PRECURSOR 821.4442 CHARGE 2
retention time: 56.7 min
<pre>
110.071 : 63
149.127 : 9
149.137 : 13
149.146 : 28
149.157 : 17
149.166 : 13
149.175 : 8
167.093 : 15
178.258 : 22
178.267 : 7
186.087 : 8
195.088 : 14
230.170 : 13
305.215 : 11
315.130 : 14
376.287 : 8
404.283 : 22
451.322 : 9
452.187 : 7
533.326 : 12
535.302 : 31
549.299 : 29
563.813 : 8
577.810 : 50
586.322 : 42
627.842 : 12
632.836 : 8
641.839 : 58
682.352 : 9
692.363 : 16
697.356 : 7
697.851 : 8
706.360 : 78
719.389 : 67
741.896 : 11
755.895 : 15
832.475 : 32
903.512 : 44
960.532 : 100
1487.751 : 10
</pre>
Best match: [+304.2071]-VEADLAGHGQEVL
Estimated confidence: 0.80
Other possibilities: [+304.2071]-VEADIAGHGQEVL [0.20]
I/L variants: identical fragment masses.
Fragment matches for the first candidate: 960.532 b7, 706.360 b11++, 719.389 b4, 110.071 imm(H), 641.839 b10++, 577.810 b9++, 903.512 b6, 832.475 b5, 549.299 b8++, 404.283 b1, 755.895 b12++, 167.093 internal GH-CO, 195.088 internal GH, 315.130 internal GQE, 533.326 b2, 305.215 cleaved tag, 682.352 y6, 376.287 a1, 697.851 b11-NH3++, 632.836 b10-H2O++, 186.087 internal GQ, 697.356 b11-H2O++, 452.187 internal HGQE

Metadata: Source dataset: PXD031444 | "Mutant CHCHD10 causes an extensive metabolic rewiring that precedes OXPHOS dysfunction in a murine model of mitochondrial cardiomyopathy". The sample is from Mus musculus. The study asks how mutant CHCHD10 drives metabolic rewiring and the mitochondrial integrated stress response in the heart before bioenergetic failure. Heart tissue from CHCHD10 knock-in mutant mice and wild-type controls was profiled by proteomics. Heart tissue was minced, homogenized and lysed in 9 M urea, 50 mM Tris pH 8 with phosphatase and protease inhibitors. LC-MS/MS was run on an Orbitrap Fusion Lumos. Conditions of this sample: material: heart. The proteins underwent trypsin digestion. Run on Orbitrap Fusion Lumos, fragmented with HCD.